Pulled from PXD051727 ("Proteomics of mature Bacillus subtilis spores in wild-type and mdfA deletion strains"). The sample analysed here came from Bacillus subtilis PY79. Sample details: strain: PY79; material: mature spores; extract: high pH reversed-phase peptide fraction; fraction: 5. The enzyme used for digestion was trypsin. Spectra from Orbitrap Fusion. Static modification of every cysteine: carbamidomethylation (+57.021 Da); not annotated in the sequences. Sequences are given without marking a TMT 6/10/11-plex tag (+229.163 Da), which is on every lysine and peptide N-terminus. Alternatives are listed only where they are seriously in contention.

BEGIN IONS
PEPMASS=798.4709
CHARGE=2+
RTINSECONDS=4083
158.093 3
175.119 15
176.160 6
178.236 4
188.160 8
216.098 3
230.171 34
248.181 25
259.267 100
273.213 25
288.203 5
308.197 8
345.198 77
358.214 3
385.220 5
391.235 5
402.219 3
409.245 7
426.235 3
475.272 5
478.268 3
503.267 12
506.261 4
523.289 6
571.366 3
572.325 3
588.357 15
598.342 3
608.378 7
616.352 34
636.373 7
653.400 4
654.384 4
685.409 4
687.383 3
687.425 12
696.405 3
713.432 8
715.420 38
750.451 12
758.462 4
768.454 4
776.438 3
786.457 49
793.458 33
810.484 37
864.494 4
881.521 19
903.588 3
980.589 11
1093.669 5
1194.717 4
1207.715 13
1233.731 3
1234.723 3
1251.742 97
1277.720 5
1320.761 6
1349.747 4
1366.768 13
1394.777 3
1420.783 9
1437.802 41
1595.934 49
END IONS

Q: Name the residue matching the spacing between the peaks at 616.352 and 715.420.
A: Peak-to-peak difference 99.068; matches valine (V), residue mass 99.068.

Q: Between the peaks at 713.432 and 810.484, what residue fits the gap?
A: Between the peaks lies a gap of 97.052, matching proline (P), for which the residue mass is 97.053.

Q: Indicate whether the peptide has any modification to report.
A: Yes, record deamidation on N1.

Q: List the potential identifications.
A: N[Deamidated]GTLVAPPLTNLR
Estimated confidence: 99%

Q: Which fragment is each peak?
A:
y12 1251.742
b1 345.198
b6 786.457
precursor 1595.934
b5 715.420
y7 810.484
whole tag 230.171
b4 616.352
y7-NH3 793.458
y8 881.521
y1 175.119
a4 588.357
b3 503.267
a5 687.425
y9 980.589
y6 713.432
PPL internal 308.197
PPLTNL internal 636.373
PPLT internal 409.245
PPLTN internal 523.289
a3 475.272
y10 1093.669
y2 288.203
y3-NH3 385.220
y8-NH3 864.494
a6 758.462
y11 1194.717
b6-H2O 768.454
y6-NH3 696.405
b4-H2O 598.342
b2 402.219
y12-NH3 1234.723
y12-H2O 1233.731
y1-NH3 158.093
TN internal 216.098
PLTN internal 426.235